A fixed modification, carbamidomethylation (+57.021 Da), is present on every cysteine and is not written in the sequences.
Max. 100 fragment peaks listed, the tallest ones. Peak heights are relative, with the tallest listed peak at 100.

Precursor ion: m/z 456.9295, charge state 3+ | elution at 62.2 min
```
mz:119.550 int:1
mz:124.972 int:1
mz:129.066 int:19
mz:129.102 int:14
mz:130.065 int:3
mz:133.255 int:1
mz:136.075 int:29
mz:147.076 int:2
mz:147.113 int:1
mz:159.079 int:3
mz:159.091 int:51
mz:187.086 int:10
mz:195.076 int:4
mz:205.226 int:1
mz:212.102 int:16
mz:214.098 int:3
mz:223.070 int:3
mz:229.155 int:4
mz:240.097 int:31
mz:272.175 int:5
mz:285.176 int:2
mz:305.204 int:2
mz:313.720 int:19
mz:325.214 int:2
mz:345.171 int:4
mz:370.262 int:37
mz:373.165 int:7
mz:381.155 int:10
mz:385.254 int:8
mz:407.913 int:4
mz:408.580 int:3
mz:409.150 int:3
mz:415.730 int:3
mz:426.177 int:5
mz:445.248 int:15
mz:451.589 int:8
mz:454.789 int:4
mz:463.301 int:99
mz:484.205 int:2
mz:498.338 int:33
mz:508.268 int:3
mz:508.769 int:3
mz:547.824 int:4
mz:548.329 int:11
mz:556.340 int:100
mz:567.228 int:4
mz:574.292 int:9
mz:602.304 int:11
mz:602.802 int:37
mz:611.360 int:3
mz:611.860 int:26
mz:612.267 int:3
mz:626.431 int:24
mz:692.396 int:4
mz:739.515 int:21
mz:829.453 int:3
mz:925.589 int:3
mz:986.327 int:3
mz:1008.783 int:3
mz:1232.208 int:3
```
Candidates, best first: {"EQWWLKLRPI": "tentative", "EQWWLKLRPL": "tentative"}
Mass alone cannot separate the I and L versions.
Precursor neutral mass: 1367.767 Da
Fragment assignments (first sequence):
m/z 229.155: y2
m/z 385.254: y3
m/z 498.338: y4
m/z 626.431: y5
m/z 313.720: y5²⁺
m/z 739.515: y6
m/z 370.262: y6²⁺
m/z 925.589: y7
m/z 463.301: y7²⁺
m/z 556.340: y8²⁺
m/z 305.204: y5-NH3²⁺
m/z 454.789: y7-NH3²⁺
m/z 547.824: y8-NH3²⁺
m/z 611.860: y9-NH3²⁺
m/z 240.097: b2-H2O
m/z 426.177: b3-H2O
m/z 345.171: internal WW-CO
m/z 373.165: internal WW
m/z 159.091: imm W

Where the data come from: Sample: Homo sapiens. Fragmentation method: HCD.